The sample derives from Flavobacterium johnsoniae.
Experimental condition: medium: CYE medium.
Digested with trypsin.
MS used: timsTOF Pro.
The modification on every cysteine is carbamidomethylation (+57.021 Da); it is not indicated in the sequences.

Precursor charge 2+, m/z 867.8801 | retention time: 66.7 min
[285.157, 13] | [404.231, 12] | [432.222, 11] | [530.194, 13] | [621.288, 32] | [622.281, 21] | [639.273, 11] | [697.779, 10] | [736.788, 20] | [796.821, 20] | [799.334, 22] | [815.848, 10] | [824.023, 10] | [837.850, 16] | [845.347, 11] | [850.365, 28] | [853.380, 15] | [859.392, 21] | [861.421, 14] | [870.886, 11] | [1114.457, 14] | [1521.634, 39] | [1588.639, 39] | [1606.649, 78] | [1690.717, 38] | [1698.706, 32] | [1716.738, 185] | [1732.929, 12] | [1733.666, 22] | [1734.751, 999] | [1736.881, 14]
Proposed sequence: NVAFTDILSDGSSENK + a calcium ion in place of two protons (+37.947 Da) (site open), probability 40%; alternatively something else, probability 60%
Measured neutral mass: 1733.746 Da
Marked peaks: 285.157 = b3+, 404.231 = a4+, 432.222 = b4+, 621.288 = y6+, 799.334 = b7+, 1114.457 = b10+, 1521.634 = y14+, 1588.639 = b15+, 1734.751 = precursor+